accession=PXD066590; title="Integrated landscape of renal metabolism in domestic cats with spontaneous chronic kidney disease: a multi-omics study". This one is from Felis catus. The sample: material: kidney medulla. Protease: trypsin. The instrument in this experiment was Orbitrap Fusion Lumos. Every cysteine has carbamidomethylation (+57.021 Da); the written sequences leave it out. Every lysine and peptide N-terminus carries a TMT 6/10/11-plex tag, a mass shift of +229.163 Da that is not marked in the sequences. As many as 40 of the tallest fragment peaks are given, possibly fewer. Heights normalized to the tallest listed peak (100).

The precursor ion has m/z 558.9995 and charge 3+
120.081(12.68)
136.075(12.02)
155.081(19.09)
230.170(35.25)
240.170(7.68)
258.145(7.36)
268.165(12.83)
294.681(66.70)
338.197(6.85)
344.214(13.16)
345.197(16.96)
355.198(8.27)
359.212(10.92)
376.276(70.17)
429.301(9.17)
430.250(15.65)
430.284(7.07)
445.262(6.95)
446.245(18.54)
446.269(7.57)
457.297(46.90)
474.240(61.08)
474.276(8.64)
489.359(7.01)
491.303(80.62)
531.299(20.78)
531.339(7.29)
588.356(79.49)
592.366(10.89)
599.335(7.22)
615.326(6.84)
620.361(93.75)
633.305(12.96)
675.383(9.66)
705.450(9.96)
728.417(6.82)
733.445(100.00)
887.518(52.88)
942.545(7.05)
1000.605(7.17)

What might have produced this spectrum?
NLYLPGLSPDK [99%]

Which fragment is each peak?
733.45: b4 | 620.36: b3 | 491.30: y2 | 588.36: y3 | 376.28: y1 | 294.68: y3 2+ | 887.52: b6 | 457.30: b2 | 230.17: whole tag | 155.08: internal PG | 344.21: b1 | 268.17: internal LPG | 136.08: imm(Y) | 592.37: a3 | 705.45: a4 | 675.38: y4 | 429.30: a2 | 474.28: y2-NH3 | 355.20: internal PGLS | 258.15: internal GLS | 1000.61: b7 | 942.55: y7 | 338.20: y4 2+

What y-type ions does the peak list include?
y1, y2, y3, y4 and y7.

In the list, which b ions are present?
b1, b2, b3, b4, b6 and b7.